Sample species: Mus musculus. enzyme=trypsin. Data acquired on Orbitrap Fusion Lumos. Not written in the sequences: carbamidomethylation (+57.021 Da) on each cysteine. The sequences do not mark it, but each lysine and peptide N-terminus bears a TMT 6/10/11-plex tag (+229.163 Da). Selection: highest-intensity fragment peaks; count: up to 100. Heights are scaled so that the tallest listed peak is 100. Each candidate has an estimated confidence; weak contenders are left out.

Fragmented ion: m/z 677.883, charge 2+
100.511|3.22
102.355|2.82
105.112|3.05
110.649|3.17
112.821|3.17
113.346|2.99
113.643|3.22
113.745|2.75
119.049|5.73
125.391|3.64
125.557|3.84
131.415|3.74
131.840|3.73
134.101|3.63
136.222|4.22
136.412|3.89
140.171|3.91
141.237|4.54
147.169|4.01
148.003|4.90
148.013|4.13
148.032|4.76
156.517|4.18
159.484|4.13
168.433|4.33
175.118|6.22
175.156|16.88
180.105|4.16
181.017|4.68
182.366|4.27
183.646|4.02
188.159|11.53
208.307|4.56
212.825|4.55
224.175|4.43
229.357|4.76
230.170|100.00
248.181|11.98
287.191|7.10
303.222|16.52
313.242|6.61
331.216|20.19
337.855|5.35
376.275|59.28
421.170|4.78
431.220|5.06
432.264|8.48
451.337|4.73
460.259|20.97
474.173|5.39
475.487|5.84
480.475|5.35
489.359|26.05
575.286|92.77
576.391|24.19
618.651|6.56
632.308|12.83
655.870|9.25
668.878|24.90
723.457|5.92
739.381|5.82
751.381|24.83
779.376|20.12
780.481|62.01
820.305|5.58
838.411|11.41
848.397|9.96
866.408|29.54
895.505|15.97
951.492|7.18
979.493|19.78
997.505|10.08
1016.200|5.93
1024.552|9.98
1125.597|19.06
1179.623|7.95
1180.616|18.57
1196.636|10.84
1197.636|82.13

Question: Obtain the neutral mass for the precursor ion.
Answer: Computed: 1353.751 Da. Method: (m/z − 1.00728) × 2.

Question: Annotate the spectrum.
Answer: intact tag (230.170) | a(1) (303.222) | b(1) (331.216) | y(1) (376.275) | a(2) (432.264) | b(2) (460.259) | y(2) (489.359) | b(3) (575.286) | y(3) (576.391) | b(4) (632.308) | precursor-H2O(2+) (668.878) | y(4) (723.457) | a(5) (751.381) | b(5) (779.376) | y(5) (780.481) | a(6) (838.411) | b(6)-H2O (848.397) | b(6) (866.408) | y(6) (895.505) | a(7) (951.492) | b(7) (979.493) | y(7) (1024.552)

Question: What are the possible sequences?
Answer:
1. TEDGFSLK - very high, 99%

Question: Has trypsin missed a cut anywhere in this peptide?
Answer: Zero missed sites.

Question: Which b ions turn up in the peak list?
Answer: b1, b2, b3, b4, b5, b6 and b7.